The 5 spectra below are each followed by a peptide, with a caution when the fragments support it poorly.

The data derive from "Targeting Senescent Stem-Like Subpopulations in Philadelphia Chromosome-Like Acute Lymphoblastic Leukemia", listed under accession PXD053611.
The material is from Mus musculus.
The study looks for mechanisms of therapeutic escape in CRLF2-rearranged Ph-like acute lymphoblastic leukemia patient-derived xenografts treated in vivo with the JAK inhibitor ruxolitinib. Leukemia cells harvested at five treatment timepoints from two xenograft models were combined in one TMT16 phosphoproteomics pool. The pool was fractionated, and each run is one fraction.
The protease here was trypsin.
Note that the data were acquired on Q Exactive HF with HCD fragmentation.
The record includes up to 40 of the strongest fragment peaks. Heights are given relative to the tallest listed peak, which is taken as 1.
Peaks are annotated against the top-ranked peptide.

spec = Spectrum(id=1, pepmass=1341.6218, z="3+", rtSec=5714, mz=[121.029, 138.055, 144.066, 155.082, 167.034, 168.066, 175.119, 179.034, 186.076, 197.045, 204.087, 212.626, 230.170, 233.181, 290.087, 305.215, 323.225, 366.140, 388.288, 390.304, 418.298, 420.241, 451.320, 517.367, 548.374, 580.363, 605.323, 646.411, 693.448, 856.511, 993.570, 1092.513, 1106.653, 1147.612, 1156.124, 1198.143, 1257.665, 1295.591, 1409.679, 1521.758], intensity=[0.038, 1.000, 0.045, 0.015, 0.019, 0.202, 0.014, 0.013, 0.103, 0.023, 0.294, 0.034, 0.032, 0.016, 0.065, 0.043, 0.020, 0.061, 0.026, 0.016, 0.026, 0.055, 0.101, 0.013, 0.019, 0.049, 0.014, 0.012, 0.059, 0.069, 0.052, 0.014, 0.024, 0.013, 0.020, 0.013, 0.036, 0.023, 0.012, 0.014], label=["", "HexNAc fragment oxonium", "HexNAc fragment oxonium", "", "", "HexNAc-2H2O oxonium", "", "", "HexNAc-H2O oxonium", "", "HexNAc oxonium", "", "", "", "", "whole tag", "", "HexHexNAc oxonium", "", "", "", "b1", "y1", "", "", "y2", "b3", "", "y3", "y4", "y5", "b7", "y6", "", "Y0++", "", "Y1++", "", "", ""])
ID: [+304.2071]-DNATQEEILHYLEK[+304.2071] carrying about 1712 Da of N-glycan of unsettled composition (90%)

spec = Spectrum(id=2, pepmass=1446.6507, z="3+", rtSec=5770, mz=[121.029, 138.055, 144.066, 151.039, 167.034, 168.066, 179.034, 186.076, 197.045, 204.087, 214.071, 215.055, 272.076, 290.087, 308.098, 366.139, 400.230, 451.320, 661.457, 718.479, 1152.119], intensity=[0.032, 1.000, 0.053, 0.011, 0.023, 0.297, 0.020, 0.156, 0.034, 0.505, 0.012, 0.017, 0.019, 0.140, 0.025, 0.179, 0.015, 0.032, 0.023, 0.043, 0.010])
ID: no peptide assigned

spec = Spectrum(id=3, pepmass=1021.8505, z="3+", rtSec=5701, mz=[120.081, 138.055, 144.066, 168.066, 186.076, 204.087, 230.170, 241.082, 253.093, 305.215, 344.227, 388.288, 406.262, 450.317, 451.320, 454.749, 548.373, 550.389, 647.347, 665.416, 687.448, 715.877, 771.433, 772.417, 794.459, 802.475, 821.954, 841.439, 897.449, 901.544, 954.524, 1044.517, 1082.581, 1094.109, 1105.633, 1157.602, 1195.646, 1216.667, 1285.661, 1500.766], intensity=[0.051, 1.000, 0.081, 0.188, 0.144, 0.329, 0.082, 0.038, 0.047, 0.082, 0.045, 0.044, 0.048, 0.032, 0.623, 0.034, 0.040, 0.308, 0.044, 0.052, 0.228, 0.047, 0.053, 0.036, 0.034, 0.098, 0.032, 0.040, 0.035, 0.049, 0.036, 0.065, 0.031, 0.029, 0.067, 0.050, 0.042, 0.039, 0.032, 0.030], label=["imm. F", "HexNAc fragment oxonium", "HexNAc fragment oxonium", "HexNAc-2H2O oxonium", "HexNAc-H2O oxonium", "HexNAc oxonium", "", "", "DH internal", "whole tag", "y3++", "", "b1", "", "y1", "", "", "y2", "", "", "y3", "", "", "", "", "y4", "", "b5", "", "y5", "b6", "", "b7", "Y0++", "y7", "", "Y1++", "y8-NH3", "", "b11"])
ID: [+304.2071]-TNSSFIQGFVDHVK[+304.2071] carrying about 876 Da of N-glycan of unsettled composition (90%)

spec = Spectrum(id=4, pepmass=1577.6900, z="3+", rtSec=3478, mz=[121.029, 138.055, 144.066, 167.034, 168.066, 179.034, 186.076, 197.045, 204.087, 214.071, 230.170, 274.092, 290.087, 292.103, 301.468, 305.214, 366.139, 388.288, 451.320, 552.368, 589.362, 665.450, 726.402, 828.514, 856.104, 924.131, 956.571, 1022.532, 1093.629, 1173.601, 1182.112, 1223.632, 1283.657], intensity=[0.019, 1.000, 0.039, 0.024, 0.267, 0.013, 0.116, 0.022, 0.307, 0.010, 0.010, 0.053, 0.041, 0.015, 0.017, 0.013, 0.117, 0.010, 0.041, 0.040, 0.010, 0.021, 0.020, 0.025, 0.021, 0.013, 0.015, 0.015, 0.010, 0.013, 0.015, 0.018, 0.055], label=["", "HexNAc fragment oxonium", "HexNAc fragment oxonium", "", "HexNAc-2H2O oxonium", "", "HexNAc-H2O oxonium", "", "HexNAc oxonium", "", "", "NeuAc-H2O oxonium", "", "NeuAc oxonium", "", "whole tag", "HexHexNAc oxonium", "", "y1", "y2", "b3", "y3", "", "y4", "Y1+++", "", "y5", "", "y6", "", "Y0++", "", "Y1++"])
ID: [+304.2071]-GN[+2366.8253]ITEYQC[+57.0215]HQYITK[+304.2071] as its M+1 isotope (90%)
Matched intensity: 90%
Backbone bonds with an ion: 7 of 13
Order not shown by the fragments: G1-I3, T4-C8

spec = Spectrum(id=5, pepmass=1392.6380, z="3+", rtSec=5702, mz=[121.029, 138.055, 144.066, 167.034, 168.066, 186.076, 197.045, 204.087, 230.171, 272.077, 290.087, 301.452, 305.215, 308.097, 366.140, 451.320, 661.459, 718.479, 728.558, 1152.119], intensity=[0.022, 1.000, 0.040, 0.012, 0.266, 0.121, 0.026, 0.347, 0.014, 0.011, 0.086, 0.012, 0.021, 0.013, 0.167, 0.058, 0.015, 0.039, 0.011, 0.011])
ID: none found